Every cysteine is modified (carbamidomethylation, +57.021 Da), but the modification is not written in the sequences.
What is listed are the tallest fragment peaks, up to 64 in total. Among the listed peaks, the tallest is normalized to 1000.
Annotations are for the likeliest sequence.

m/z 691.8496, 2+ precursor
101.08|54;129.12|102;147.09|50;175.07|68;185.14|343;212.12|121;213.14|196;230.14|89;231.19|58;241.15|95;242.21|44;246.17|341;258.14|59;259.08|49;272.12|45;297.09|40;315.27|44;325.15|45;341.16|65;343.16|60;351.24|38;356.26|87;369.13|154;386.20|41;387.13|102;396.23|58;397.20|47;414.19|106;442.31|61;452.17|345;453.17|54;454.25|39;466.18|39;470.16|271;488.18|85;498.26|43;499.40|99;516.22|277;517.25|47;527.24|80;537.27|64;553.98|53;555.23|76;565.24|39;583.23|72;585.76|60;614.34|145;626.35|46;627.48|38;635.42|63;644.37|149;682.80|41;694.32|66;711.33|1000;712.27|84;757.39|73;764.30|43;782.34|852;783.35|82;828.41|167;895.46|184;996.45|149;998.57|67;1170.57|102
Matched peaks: 175.07 -> y1, 246.17 -> y2, 517.25 -> y5, 614.34 -> y6, 711.33 -> y7, 356.26 -> y7^2+, 782.34 -> y8, 895.46 -> y9, 996.45 -> y10, 259.08 -> b2, 387.13 -> b3, 488.18 -> b4, 343.16 -> y3-H2O, 442.31 -> y4-H2O, 694.32 -> y7-NH3, 764.30 -> y8-H2O, 241.15 -> b2-H2O, 369.13 -> b3-H2O, 470.16 -> b4-H2O, 583.23 -> b5-H2O, 682.80 -> precursor-H2O^2+, 712.27 -> y7 M+1, 783.35 -> y8 M+1
Peptide matches: {"EEQTIAPPGVDAR": "almost certain, 99%"}
Molecular formula: C58H95N17O22
Calculated monoisotopic mass: 1381.6838 Da
Precursor mass error: +0.6 ppm
Intensity explained: 53%
Cleavages seen: 9 of 12
Termini: one end was not made by the enzyme

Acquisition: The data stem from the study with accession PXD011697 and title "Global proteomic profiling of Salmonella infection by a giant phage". Sampled organism(s): Salmonella phage SPN3US. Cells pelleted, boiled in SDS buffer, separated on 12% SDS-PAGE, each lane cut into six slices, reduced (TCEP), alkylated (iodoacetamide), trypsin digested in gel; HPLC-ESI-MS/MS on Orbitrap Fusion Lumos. Conditions of this sample: material: cells; medium: M9CA medium with glucose. Enzyme: trypsin. The instrument in this experiment was Orbitrap Fusion Lumos. Expect fragment mass errors of up to 0.5 m/z.